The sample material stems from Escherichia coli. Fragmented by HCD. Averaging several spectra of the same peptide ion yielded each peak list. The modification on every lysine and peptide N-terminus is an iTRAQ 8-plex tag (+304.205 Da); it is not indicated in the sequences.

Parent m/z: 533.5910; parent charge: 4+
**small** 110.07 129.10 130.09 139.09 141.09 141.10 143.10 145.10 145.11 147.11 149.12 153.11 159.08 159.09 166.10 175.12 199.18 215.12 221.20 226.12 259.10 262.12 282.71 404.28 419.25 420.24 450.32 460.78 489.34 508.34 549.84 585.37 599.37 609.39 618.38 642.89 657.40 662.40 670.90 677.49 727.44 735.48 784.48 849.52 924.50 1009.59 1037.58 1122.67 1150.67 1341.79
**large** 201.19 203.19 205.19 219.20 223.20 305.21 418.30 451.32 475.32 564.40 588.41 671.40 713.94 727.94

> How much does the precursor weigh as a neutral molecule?
2130.335 Da, calculated as (m/z − 1.00728) × 4.

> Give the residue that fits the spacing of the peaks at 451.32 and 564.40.
The distance between the peaks is 113.08, which fits the residue mass of leucine or isoleucine (L/I), 113.08.

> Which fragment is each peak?
mz,ion
451.32,y1 +K
564.40,y2 +L
282.71,y2^2
677.49,y3 +I
418.30,b1 +I
489.34,b2 +A
618.38,b3 +E
549.84,b7^2
599.37,b8^2 +V
642.89,b9^2 +S
1341.79,b10 +G
671.40,b10^2
727.94,b11^2 +I
784.48,b12^2 +I
508.34,y7-H2O^2
662.40,b10-H2O^2
226.12,internal PQ
305.21,cleaved tag

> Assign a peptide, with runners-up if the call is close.
1) IAEVRPQVSGIILK, probability 99%

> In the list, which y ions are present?
y1, y2 and y3.

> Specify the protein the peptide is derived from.
Multidrug efflux pump subunit AcrA (acrA, P0AE06), residues 65 to 78.

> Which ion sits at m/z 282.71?
Peak m/z 282.71 -> y2^2: the last 2 residues (LK), charge 2+.

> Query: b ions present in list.
b1, b2, b3, b7, b8, b9, b10, b11 and b12.